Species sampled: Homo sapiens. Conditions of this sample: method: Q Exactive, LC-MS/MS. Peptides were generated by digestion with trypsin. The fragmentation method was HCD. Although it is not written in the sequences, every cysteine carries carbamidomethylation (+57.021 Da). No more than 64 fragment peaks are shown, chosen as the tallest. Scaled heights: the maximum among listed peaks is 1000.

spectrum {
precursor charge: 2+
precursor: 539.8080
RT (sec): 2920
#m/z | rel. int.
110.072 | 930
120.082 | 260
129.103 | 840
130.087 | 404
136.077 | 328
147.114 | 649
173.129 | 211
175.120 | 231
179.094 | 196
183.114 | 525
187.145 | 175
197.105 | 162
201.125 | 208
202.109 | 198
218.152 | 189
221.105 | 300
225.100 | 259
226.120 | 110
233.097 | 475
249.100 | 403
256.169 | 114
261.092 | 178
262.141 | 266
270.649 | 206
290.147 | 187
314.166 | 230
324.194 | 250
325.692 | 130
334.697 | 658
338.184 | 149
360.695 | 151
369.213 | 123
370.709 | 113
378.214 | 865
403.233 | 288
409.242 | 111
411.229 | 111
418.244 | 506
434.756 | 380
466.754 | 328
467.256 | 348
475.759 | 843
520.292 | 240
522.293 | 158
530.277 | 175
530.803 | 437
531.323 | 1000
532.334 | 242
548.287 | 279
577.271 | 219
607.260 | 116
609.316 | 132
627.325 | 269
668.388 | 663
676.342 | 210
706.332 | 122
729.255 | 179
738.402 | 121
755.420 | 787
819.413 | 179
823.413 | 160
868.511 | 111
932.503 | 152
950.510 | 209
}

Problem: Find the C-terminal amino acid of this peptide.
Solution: Lysine, K.

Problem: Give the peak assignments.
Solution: 147.114: y(1) +K; 262.141: y(2) +D; 418.244: y(3) +R; 531.323: y(4) +L; 668.388: y(5) +H; 334.697: y(5)^2+; 755.420: y(6) +S; 378.214: y(6)^2+; 868.511: y(7) +L; 434.756: y(7)^2+; 324.194: b(3) +(pyro)-QVL; 411.229: b(4) +S; 548.287: b(5) +H; 409.242: b(7)^2+ +LR; 932.503: b(8) +D; 466.754: b(8)^2+; 129.103: y(1)-18; 130.087: y(1)-17; 325.692: y(5)-18^2+; 530.277: b(5)-18; 183.114: a(2); 520.292: a(5); 530.803: precursor-18^2+; 173.129: int LS-28; 197.105: int SH-28; 201.125: int LS; 225.100: int SH; 338.184: int LSH; 110.072: immonium H; 467.256: b(8)^2+ isotope

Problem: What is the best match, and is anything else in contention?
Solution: (pyro)-QVLSHLRDK
Match probability: 0.99

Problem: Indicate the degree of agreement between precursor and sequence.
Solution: The error is +7.7 ppm relative to the theoretical m/z of 539.8038.

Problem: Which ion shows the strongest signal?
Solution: Ion y(4) is the peak at m/z 531.323: the last 4 residues (LRDK), charge 1+.

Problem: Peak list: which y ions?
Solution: y1, y2, y3, y4, y5, y6 and y7.